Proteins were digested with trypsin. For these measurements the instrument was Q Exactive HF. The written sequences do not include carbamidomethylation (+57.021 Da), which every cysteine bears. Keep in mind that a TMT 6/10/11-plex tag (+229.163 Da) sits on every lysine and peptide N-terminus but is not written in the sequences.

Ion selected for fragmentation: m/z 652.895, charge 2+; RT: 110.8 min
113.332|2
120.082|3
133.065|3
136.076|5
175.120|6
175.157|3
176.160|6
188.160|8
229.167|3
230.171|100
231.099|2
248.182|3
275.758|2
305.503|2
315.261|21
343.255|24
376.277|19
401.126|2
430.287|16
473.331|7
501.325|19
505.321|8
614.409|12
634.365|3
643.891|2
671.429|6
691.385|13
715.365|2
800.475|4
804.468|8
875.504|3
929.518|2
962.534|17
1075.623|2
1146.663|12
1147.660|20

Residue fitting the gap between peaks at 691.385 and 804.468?
The gap equals 113.083 and corresponds to leucine or isoleucine (L/I), which has a residue mass of 113.084.

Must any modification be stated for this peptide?
No, nothing to report.

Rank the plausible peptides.
ISALGEEK
Assignment confidence: high

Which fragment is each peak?
y1 = 376.277; y2 = 505.321; y3 = 634.365; y4 = 691.385; y5 = 804.468; y6 = 875.504; y7 = 962.534; b1 = 343.255; b2 = 430.287; b3 = 501.325; b4 = 614.409; b5 = 671.429; b6 = 800.475; b7 = 929.518; a1 = 315.261; a3 = 473.331; parent-H2O 2+ = 643.891; intact tag = 230.171

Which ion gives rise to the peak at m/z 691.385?
m/z 691.385 is labelled y4, which refers to the last 4 residues (GEEK), charge 1+.

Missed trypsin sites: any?
There are none.